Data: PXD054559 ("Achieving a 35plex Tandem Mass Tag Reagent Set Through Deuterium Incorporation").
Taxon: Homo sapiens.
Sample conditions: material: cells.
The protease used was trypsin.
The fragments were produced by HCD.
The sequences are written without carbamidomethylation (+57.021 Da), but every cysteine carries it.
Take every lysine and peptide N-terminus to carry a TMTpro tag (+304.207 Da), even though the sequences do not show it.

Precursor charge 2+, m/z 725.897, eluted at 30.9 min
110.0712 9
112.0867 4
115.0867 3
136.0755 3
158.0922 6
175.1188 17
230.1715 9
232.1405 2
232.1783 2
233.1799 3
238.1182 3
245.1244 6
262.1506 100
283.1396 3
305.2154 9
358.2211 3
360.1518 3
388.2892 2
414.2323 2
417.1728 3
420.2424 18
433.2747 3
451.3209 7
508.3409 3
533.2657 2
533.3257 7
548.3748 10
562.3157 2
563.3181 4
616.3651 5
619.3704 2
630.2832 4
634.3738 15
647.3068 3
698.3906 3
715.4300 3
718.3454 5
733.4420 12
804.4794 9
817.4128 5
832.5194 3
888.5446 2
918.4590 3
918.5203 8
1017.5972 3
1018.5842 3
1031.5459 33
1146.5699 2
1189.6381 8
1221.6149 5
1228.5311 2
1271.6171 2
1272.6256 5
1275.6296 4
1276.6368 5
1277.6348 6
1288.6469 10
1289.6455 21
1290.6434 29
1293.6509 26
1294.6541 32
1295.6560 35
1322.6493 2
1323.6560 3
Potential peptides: {"DLTVANVGDSR": "99%"}
Modified residues: only the fixed ones
Explained intensity: 51%
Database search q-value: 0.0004
Organism: Homo sapiens
Ion assignments:
immonium R-NH3: 112.0867
y1-NH3: 158.0922
y1: 175.1188
y2-NH3: 245.1244
y2: 262.1506
tag ion: 305.2154
y3-NH3: 360.1518
y4-NH3: 417.1728
b1: 420.2424
y5: 533.2657
b2: 533.3257
b3-H2O: 616.3651
y6-NH3: 630.2832
b3: 634.3738
y6: 647.3068
b4-H2O: 715.4300
y7: 718.3454
b4: 733.4420
b5: 804.4794
y8: 817.4128
y9: 918.4590
b6: 918.5203
b7: 1017.5972
y10: 1031.5459
b9: 1189.6381